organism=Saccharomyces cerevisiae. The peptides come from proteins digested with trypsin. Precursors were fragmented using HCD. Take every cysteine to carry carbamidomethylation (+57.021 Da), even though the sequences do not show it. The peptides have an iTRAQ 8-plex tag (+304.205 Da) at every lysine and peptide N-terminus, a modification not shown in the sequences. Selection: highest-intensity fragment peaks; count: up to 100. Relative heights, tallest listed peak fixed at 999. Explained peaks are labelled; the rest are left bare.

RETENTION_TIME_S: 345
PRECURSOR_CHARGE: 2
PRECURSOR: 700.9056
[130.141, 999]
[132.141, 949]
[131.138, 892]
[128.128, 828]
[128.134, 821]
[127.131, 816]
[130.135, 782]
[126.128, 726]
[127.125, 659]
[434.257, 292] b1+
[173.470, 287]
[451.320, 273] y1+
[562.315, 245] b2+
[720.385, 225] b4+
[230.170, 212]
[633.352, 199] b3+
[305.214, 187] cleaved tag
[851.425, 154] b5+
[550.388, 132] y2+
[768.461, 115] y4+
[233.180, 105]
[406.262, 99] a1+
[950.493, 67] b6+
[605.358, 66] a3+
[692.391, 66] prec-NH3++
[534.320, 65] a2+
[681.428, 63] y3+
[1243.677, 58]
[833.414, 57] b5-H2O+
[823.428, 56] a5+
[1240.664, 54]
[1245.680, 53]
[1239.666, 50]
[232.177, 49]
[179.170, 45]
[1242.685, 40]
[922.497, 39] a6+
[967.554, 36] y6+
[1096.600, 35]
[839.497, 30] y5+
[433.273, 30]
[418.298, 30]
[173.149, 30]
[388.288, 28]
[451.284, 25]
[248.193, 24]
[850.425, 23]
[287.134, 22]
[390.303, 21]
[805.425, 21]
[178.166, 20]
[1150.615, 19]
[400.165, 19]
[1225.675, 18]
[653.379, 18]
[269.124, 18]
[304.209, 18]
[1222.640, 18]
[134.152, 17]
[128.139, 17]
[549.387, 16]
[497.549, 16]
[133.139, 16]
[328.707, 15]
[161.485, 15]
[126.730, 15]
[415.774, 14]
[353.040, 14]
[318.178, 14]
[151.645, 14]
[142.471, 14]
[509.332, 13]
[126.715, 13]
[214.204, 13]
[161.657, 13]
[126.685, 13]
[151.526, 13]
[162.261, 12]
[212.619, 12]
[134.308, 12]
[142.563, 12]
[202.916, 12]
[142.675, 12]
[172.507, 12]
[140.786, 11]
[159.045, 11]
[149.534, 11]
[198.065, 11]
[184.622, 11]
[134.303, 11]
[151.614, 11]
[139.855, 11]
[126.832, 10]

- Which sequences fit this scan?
  EQASMVK
Certainty: 0.99

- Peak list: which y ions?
  y1, y2, y3, y4, y5 and y6.

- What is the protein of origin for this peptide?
  Inosine-5'-monophosphate dehydrogenase 4 (IMD4, P50094), residues 107 to 113.

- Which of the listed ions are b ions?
  b1, b2, b3, b4, b5 and b6.

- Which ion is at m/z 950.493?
  It is b6+ at m/z 950.493: the first 6 residues (EQASMV), charge 1+.